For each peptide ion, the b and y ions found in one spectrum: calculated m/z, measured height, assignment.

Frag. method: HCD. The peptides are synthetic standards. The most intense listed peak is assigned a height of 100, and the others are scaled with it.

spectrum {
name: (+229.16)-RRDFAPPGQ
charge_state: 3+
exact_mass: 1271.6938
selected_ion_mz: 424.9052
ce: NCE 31
147.076 (26) = y1
204.098 (2) = y2
271.690 (6) = b2(2+)
301.151 (6) = y3
329.203 (13) = b3(2+)
386.271 (2) = b1
398.203 (7) = y4
402.738 (19) = b4(2+)
438.256 (70) = b5(2+)
486.782 (43) = b6(2+)
535.309 (21) = b7(2+)
563.820 (100) = b8(2+)
875.505 (1) = b5
}

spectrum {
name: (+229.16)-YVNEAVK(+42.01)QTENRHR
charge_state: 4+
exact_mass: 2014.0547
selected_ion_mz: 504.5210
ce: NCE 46
175.119 (56) = y1
291.665 (9) = y4(2+)
312.178 (18) = y2
356.186 (2) = y5(2+)
393.234 (100) = b1
406.710 (5) = y6(2+)
470.739 (10) = y7(2+)
492.302 (49) = b2
555.792 (23) = y8(2+)
582.322 (4) = y4
605.326 (16) = y9(2+)
606.345 (57) = b3
640.845 (4) = y10(2+)
735.387 (31) = b4
806.425 (6) = b5
812.412 (2) = y6
}

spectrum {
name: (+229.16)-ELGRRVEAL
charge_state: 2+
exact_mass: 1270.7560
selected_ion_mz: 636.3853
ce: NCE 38
132.102 (7) = y1
203.139 (10) = y2
343.213 (5) = b4(2+)
359.213 (42) = b1
400.741 (18) = y7(2+)
421.264 (31) = b5(2+)
457.283 (59) = y8(2+)
470.798 (12) = b6(2+)
472.297 (12) = b2
529.318 (8) = b3
535.319 (100) = b7(2+)
570.838 (43) = b8(2+)
587.351 (19) = y5
685.419 (8) = b4
743.452 (3) = y6
800.474 (8) = y7
913.558 (17) = y8
}

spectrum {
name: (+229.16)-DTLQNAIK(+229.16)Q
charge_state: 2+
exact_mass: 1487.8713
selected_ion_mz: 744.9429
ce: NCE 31
147.076 (2) = y1
345.197 (28) = b1
446.245 (20) = b2
504.334 (41) = y2
559.329 (24) = b3
617.418 (20) = y3
671.908 (100) = b8(2+)
687.387 (26) = b4
688.456 (17) = y4
801.430 (22) = b5
802.498 (27) = y5
872.468 (35) = b6
930.557 (21) = y6
985.552 (29) = b7
1043.641 (11) = y7
1144.689 (18) = y8
1342.809 (1) = b8
}

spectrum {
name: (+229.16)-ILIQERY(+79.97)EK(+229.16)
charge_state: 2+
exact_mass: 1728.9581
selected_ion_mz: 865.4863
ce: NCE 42
343.254 (100) = b1
376.276 (37) = y1
452.728 (3) = y4(2+)
456.338 (82) = b2
491.816 (4) = b6(2+)
505.318 (12) = y2
569.422 (41) = b3
637.821 (5) = y7(2+)
694.363 (5) = y8(2+)
697.481 (20) = b4
748.348 (9) = y3
826.524 (15) = b5
904.449 (6) = y4
982.625 (5) = b6
1354.697 (5) = b8
1387.718 (6) = y8
}

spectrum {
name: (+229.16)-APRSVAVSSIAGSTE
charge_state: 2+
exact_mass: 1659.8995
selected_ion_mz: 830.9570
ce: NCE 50
148.060 (67) = y1
249.108 (48) = y2
301.207 (100) = b1
398.260 (6) = b2
455.787 (21) = b7(2+)
499.303 (31) = b8(2+)
542.819 (29) = b9(2+)
554.361 (12) = b3
599.361 (6) = b10(2+)
634.880 (1) = b11(2+)
641.393 (5) = b4
740.462 (7) = b5
757.430 (2) = b14(2+)
811.499 (14) = b6
910.567 (5) = b7
997.599 (7) = b8
1084.631 (12) = b9
1197.715 (1) = b10
}

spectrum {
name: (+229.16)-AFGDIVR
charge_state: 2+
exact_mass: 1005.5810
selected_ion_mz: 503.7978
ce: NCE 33
175.119 (100) = y1
274.187 (5) = y2
301.207 (19) = b1
387.271 (94) = y3
448.276 (5) = b2
505.297 (2) = b3
559.320 (3) = y5
620.324 (60) = b4
706.388 (6) = y6
733.408 (24) = b5
832.477 (13) = b6
}

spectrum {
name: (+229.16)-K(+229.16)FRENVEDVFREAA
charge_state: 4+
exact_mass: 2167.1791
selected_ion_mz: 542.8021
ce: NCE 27
161.092 (2) = y2
297.537 (2) = b3(3+)
340.552 (5) = b4(3+)
378.566 (11) = b5(3+)
411.589 (9) = b6(3+)
446.236 (5) = y4
454.603 (48) = b7(3+)
492.945 (100) = b8(3+)
525.968 (32) = b9(3+)
567.345 (4) = b5(2+)
574.991 (5) = b10(3+)
593.304 (30) = y5
681.401 (4) = b7(2+)
692.373 (31) = y6
693.718 (6) = b13(3+)
738.914 (8) = b8(2+)
788.448 (5) = b9(2+)
807.400 (24) = y7
936.442 (7) = y8
}